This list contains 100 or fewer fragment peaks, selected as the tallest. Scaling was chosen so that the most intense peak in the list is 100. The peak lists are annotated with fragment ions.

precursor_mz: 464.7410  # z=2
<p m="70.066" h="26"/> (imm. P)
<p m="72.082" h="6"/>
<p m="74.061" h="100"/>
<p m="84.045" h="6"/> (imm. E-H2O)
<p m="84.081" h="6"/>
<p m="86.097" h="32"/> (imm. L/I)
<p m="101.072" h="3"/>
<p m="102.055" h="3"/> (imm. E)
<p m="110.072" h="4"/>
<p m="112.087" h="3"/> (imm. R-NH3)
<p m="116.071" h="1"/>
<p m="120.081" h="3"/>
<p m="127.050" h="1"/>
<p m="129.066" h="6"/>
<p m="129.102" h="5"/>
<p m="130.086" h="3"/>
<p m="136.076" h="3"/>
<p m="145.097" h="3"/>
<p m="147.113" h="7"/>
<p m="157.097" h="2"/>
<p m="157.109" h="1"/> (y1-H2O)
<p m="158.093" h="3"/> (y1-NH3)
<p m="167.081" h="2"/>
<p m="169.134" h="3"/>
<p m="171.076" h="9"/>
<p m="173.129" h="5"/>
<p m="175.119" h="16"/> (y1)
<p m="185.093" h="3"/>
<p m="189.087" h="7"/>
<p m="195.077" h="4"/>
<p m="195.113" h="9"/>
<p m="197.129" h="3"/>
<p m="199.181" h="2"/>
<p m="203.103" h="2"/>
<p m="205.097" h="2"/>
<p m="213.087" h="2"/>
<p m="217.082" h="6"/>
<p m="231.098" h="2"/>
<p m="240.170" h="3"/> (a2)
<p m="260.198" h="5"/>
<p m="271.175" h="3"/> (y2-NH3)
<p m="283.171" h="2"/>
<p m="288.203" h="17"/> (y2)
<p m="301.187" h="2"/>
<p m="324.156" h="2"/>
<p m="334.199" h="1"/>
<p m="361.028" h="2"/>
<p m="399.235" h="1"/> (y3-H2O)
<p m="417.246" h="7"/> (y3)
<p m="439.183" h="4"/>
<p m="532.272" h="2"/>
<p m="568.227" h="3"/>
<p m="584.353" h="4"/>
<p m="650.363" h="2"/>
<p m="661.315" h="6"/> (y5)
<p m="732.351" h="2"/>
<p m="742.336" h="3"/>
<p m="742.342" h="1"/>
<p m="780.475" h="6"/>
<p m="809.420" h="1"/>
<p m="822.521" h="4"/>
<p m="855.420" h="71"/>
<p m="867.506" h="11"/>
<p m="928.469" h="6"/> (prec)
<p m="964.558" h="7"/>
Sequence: [Carbamidomethyl]-IPDEELR
Posterior probability: 0.75
Alternative assignments: something unlisted (confidence 0.25)
Precursor neutral mass: 927.467 Da

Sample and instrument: Taxonomy: Mus musculus. Recorded for this sample: strain: NOD; material: pancreatic islets. Proteolysis was carried out with trypsin. Mass spectrometer: timsTOF. Fragments with a clear isotope pattern were recalculated as singly charged ions.